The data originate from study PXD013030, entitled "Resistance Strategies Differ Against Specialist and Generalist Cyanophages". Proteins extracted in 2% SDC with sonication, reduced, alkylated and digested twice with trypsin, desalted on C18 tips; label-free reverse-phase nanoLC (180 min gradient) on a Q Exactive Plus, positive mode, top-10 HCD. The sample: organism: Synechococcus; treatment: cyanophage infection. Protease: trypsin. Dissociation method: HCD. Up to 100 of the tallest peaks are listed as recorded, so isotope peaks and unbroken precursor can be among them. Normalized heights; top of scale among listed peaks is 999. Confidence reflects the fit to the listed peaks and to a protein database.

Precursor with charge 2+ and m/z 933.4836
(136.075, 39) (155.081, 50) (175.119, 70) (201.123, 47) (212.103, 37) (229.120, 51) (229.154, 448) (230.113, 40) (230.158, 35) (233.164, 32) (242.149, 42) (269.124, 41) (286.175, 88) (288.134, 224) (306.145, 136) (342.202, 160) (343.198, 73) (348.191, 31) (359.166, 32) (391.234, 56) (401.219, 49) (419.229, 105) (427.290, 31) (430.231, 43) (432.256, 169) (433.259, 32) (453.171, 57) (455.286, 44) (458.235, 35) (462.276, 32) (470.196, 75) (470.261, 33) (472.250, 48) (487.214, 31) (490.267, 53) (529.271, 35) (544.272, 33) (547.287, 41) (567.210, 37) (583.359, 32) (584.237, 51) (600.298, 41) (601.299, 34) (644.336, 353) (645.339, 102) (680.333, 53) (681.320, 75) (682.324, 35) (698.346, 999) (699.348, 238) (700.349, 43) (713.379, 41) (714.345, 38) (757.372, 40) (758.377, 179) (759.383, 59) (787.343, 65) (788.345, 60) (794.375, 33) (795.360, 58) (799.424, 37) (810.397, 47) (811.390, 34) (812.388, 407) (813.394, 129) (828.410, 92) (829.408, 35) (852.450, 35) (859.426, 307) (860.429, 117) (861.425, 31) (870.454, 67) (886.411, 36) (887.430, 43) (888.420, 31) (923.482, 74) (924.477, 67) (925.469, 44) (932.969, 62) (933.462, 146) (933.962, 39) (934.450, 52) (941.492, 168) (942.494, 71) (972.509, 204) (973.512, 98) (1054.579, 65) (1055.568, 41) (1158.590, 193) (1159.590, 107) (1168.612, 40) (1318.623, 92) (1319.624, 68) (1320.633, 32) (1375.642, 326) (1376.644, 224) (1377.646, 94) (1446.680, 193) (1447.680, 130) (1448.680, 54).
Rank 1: LDLIQTDAAINPGNSGGPL - secure
Modifications: none | Calculated mass: 1864.9531 Da | Precursor mass error: -0.2 ppm | Bonds covered: 13 of 18 | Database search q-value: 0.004 | Stretches of unproven order: L1-D2, Q5-D7, P12-G13, P18-L19
Explained peaks: a2 = 201.12, int GGP = 212.10, b2 = 229.12, y2 = 229.15, y2 13C = 230.16, int NPG = 269.12, y3 = 286.18, b3 = 342.20, y4 = 343.20, a4 = 427.29, y5 = 430.23, b4 = 455.29, int PGNSGG = 470.20, int DLIQ = 470.26, y6 = 544.27, y8-H2O = 680.33, y8-NH3 = 681.32, y8-NH3 13C = 682.32, y8 = 698.35, y8 13C = 699.35, y8 13C2 = 700.35, y9-H2O = 794.38, y9-NH3 = 795.36, b7 = 799.42, y9 = 812.39, y9 13C = 813.39, b8-H2O = 852.45, b8 = 870.45, b9-H2O = 923.48, b9 = 941.49, b9 13C = 942.49, b10 = 1054.58, b11 = 1168.61